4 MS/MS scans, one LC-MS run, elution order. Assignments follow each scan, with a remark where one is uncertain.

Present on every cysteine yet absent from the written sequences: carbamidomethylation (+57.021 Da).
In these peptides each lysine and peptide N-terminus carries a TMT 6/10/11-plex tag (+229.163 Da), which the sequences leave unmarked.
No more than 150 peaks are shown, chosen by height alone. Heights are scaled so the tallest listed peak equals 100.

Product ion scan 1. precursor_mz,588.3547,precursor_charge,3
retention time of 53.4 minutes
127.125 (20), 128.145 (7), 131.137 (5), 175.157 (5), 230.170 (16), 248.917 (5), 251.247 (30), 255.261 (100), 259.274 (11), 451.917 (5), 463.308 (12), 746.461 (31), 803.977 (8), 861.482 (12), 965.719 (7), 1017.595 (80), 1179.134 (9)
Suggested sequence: SLKDDPSVSK [80%] / another sequence or form [20%]
Peak annotations: 127.125 -> reporter ion | 131.137 -> reporter ion | 230.170 -> tag ion | 463.308 -> y2 | 746.461 -> y5 | 861.482 -> y6 | 1017.595 -> b5

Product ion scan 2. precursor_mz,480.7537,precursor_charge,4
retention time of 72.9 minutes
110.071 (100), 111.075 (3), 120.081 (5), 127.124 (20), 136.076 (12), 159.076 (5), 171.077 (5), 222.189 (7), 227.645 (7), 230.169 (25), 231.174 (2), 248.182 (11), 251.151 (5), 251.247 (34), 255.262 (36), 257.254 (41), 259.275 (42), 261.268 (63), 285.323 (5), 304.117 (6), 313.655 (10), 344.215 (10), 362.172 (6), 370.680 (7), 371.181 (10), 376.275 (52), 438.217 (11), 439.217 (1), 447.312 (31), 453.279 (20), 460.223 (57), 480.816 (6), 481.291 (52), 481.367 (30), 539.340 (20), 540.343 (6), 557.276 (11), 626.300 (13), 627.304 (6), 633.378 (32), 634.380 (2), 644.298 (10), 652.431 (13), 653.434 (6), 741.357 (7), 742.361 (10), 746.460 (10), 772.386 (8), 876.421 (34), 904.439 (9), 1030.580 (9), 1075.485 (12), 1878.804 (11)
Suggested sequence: DDPSQSTN(deam)VLGEAK [75%] / DDPSQ(deam)STNVLGEAK [10%]
Peak annotations (top candidate): 127.124 -> reporter ion | 230.169 -> tag ion | 231.174 -> tag ion isotope | 376.275 -> y1 | 447.312 -> y2 | 460.223 -> b2 | 557.276 -> b3 | 626.300 -> b4-H2O | 627.304 -> b4-H2O isotope | 633.378 -> y4 | 634.380 -> y4 isotope | 746.460 -> y5

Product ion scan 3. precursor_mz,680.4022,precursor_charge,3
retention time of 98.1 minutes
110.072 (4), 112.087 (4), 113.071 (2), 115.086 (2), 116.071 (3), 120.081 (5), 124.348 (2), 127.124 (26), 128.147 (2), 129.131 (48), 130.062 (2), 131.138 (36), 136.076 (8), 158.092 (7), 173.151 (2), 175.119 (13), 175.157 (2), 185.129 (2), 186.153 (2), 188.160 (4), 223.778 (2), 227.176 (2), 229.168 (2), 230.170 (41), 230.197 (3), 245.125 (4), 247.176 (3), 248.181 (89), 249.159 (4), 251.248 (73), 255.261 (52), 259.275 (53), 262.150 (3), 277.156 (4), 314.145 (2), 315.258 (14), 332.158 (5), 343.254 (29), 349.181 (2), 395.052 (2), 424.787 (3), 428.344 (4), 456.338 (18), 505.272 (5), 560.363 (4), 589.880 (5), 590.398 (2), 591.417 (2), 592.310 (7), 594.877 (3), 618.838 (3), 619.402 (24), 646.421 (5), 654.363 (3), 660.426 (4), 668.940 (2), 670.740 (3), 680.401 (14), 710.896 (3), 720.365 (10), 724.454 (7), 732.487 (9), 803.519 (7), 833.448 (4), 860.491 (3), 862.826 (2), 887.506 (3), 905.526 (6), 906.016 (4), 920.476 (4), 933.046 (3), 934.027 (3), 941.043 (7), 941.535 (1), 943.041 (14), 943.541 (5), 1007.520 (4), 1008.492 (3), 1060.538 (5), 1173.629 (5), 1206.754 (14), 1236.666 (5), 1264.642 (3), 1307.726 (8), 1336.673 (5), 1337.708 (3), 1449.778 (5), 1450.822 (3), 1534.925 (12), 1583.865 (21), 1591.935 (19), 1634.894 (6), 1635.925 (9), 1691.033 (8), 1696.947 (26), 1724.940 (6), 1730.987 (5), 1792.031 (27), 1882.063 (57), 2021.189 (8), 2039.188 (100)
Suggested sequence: unidentified

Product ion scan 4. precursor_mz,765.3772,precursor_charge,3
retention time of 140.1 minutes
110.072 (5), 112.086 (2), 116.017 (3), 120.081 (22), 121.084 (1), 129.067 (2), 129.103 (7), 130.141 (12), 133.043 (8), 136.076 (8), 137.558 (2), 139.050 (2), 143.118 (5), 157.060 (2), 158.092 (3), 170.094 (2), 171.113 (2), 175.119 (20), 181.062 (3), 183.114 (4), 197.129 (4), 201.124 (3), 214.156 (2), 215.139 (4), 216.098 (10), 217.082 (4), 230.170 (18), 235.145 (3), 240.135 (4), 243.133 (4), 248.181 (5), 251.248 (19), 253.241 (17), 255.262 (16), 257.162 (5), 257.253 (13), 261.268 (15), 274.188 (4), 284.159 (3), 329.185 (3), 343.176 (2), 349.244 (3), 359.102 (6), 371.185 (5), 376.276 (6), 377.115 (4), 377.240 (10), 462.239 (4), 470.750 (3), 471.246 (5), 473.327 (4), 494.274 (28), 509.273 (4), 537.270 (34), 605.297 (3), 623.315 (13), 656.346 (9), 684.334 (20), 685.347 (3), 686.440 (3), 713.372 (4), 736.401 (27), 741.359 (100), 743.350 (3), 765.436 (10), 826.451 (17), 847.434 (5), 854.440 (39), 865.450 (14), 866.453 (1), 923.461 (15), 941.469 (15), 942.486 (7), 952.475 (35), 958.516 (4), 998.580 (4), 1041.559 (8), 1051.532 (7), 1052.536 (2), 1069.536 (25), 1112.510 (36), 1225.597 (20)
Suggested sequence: FCFGLSQLCSELEGYVR [99%]
Peak annotations: 112.086 -> imm. R-NH3 | 120.081 -> imm. F | 121.084 -> imm. F isotope | 130.141 -> reporter ion | 133.043 -> imm. C(cam) | 136.076 -> imm. Y | 143.118 -> internal GL-CO | 158.092 -> y1-NH3 | 171.113 -> internal GL | 175.119 -> y1 | 183.114 -> internal LS-H2O | 201.124 -> internal LS | 215.139 -> internal EL-CO | 216.098 -> internal SQ | 217.082 -> internal SE | 230.170 -> tag ion | 243.133 -> internal EL | 257.162 -> y2-NH3 | 274.188 -> y2 | 329.185 -> internal LSQ | 349.244 -> a1 | 359.102 -> internal CSE-H2O | 377.115 -> internal CSE | 377.240 -> b1 | 494.274 -> y4 | 509.273 -> a2 | 537.270 -> b2 | 623.315 -> y5 | 656.346 -> a3 | 684.334 -> b3 | 736.401 -> y6 | 741.359 -> b4 | 826.451 -> a5 | 847.434 -> y7-H2O | 854.440 -> b5 | 865.450 -> y7 | 866.453 -> y7 isotope | 923.461 -> b6-H2O | 941.469 -> b6 | 952.475 -> y8 | 1051.532 -> b7-H2O | 1052.536 -> b7-H2O isotope | 1069.536 -> b7 | 1112.510 -> y9 | 1225.597 -> y10

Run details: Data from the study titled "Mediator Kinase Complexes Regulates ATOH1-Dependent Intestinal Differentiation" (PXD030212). Sample organism: Mus musculus. Organoids lysed in NTEN buffer with protease/phosphatase inhibitors; immunoprecipitation with MED1, MED12, ARID1A or IgG on Protein A/G Dynabeads; TMT isobaric labelling; MS2 acquisition on Orbitrap Exploris 480. Sample details: material: small intestinal organoids. Enzymatic digestion was performed using trypsin. Tandem mass spectra were obtained on Orbitrap Exploris 480.